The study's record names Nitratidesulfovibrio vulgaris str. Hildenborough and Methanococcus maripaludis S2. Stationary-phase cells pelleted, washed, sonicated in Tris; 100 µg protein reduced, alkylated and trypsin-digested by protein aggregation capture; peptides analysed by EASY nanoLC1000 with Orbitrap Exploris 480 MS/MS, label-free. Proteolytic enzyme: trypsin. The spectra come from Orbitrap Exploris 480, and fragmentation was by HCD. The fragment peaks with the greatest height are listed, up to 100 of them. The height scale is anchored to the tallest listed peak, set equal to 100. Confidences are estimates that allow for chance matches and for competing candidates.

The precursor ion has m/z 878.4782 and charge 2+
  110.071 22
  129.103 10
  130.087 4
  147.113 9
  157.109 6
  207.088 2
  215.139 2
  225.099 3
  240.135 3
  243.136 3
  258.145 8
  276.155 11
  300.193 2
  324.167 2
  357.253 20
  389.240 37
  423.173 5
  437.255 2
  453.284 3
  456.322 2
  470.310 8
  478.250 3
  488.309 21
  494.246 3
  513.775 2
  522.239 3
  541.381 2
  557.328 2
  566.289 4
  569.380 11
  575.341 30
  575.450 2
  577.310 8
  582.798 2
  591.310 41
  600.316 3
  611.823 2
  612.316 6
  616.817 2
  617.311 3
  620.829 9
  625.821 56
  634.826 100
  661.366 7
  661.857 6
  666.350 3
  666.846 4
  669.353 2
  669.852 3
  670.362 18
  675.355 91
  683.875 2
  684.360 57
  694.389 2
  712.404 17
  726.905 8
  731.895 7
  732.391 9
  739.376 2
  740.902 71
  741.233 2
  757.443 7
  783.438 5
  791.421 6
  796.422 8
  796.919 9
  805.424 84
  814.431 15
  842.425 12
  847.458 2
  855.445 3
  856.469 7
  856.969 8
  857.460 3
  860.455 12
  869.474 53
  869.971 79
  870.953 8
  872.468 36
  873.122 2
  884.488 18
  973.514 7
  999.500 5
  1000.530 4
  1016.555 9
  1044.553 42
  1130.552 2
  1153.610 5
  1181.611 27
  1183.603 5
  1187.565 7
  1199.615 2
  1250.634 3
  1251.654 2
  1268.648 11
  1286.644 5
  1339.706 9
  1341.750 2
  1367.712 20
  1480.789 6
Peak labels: 147.113 [y1]; 276.155 [y2]; 389.240 [y3]; 488.309 [y4]; 575.341 [y5]; 712.404 [y6]; 783.438 [y7]; 884.488 [y8]; 1130.552 [y10]; 1187.565 [y11]; 1286.644 [y12]; 470.310 [b4]; 569.380 [b5]; 757.443 [b7]; 872.468 [b8]; 973.514 [b9]; 1044.553 [b10]; 1181.611 [b11]; 591.310 [b11^2]; 1268.648 [b12]; 634.826 [b12^2]; 1367.712 [b13]; 684.360 [b13^2]; 1480.789 [b14]; 740.902 [b14^2]; 805.424 [b15^2]; 129.103 [y1-H2O]; 130.087 [y1-NH3]; 258.145 [y2-H2O]; 557.328 [y5-H2O]; 694.389 [y6-H2O]; 791.421 [y15-H2O^2]; 453.284 [b4-NH3]; 855.445 [b8-NH3]; 513.775 [b10-H2O^2]; 582.798 [b11-NH3^2]; 1250.634 [b12-H2O]; 625.821 [b12-H2O^2]; 675.355 [b13-H2O^2]; 731.895 [b14-H2O^2]; 732.391 [b14-NH3^2]; 796.422 [b15-H2O^2]; 541.381 [a5]; 1016.555 [a10]; 1153.610 [a11]; 869.474 [p-H2O^2]; 869.971 [p-NH3^2]; 207.088 [int HS-H2O]; 215.139 [int LE-CO]; 225.099 [int HS]; 243.136 [int LE]; 300.193 [int SVL]; 324.167 [int HSV]; 110.071 [imm. H]; 796.919 [b15-H2O^2 iso1]
Putative IDs:
#1 RTVIVGMDTAHSVLEK (prob. 99%)
PTMs: none
Monoisotopic mass: 1754.9349 Da
Error: +4.0 ppm
Cleavages seen: 12 of 15
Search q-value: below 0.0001
Neutral mass: 1754.942 Da